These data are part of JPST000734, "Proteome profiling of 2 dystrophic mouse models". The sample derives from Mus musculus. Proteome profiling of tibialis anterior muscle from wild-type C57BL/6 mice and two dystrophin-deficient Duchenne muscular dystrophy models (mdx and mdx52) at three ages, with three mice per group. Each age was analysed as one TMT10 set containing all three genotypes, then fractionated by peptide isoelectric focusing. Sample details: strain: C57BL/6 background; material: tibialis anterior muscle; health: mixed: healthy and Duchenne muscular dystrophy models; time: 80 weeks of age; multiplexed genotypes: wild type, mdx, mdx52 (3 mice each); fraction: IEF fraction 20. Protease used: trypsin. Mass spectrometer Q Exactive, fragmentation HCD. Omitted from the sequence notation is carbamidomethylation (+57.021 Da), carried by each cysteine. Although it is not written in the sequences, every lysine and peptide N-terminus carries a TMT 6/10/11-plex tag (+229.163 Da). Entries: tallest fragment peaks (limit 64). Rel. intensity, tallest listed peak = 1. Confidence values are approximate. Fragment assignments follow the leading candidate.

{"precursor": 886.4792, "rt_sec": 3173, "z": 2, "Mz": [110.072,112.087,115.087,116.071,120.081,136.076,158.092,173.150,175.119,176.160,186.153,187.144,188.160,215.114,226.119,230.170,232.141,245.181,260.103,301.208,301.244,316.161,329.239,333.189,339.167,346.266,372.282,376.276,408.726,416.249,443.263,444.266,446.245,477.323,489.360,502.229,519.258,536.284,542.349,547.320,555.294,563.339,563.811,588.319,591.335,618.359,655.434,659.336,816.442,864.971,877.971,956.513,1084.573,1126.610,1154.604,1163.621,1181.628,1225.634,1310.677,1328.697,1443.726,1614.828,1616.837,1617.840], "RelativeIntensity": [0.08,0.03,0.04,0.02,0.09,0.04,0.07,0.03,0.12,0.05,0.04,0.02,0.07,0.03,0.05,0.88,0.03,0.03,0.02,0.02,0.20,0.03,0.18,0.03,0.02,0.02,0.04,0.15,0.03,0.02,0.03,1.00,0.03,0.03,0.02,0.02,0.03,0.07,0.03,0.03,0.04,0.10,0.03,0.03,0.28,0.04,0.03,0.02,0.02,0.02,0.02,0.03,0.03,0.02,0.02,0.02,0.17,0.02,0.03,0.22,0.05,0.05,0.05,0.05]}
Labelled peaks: 112.087 is imm R-NH3, 120.081 is imm F, 158.092 is y1-NH3+, 175.119 is y1+, 215.114 is y2-NH3+, 226.119 is int(PQ), 230.170 is whole tag, 232.141 is y2+, 301.244 is a1+, 316.161 is y3-NH3+, 329.239 is b1+, 333.189 is y3+, 339.167 is int(D(-18.01)QL), 444.266 is b2+, 547.320 is y5+, 563.339 is a3+, 591.335 is b3+, 618.359 is y6+, 816.442 is b5+, 877.971 is parent-NH3++, 956.513 is y9+, 1084.573 is y10+, 1126.610 is a8+, 1154.604 is b8+, 1163.621 is y11-H2O+, 1181.628 is y11+, 1225.634 is b9+, 1310.677 is y12-H2O+, 1328.697 is y12+, 1443.726 is y13+
Candidates:
* VDFPQD(-18.01)QLATLTGR (85%)
Modified residues: dehydration on D6
Precursor error: -1.6 ppm
Matched intensity: 74%
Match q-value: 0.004
Protein match: Malate dehydrogenase, mitochondrial (Mdh2, P08249)
Position in protein: 216-229
Organism: Mus musculus